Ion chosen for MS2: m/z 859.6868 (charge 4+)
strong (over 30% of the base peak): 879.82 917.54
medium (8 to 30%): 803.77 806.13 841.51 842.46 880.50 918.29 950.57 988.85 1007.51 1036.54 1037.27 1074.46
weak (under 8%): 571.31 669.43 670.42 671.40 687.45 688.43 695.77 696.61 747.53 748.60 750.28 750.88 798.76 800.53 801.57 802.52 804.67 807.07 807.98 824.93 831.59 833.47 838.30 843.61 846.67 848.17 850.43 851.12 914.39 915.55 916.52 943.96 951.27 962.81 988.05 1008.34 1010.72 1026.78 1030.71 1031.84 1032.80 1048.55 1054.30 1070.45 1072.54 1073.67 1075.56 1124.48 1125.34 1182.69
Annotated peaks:
mz,ion
669.43,b7-18
687.45,b7
800.53,b8
803.77,y21^3
841.51,y22^3
879.82,y23^3
917.54,y24^3
950.57,y25^3
1007.51,y27^3
1036.54,y28^3
Possible peptides:
1. SELSGNVIDLC(cam)PVGALTSKPYAFTARPWETR (firm)
Modified residues: carbamidomethylation on C11
Calculated monoisotopic mass: 3434.7293 Da
Intensity explained: 48%
Bond coverage: 7 of 30

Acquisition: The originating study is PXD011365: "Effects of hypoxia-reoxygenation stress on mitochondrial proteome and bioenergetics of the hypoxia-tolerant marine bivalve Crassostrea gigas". The analysed material came from Magallana gigas. Sample details: material: gill mitochondria; extract: phosphoprotein-enriched mitochondrial proteins. Digestion enzyme: trypsin. Fragments were measured at unit resolution, so match them within 0.5 m/z.